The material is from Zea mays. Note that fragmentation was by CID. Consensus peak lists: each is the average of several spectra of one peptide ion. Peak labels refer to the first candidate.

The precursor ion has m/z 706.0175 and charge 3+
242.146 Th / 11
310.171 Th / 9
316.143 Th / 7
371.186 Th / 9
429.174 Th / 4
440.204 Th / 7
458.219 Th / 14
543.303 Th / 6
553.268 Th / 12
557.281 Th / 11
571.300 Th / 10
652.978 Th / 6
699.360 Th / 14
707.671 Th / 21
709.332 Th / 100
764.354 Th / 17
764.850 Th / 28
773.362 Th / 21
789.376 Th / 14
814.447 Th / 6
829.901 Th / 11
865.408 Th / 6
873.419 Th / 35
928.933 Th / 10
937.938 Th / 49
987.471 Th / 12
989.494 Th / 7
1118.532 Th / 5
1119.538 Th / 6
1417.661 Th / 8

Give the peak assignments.
310.171  y(2) +YK
789.376  y(6)
989.494  y(8) +SL
1118.532  y(9) +E
1417.661  y(12) +PAM
709.332  y(12)²⁺
773.362  y(13)²⁺ +Q
829.901  y(14)²⁺ +L
873.419  y(15)²⁺ +S
937.938  y(16)²⁺ +E
987.471  y(17)²⁺ +V
242.146  b(3) +AAV
371.186  b(4) +E
458.219  b(5) +S
571.300  b(6) +L
699.360  b(7) +Q
764.354  y(13)-H2O²⁺
764.850  y(13)-NH3²⁺
928.933  y(16)-H2O²⁺
440.204  b(5)-H2O
543.303  a(6)
316.143  internal VES
429.174  internal PAME
1119.538  y(9) iso1

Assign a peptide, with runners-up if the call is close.
AAVESLQPAMESLHVQDYK
Reliability: 99%
Could also be: -

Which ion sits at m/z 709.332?
For m/z 709.332, the assignment is y(12)²⁺: the last 12 residues (PAMESLHVQDYK), charge 2+.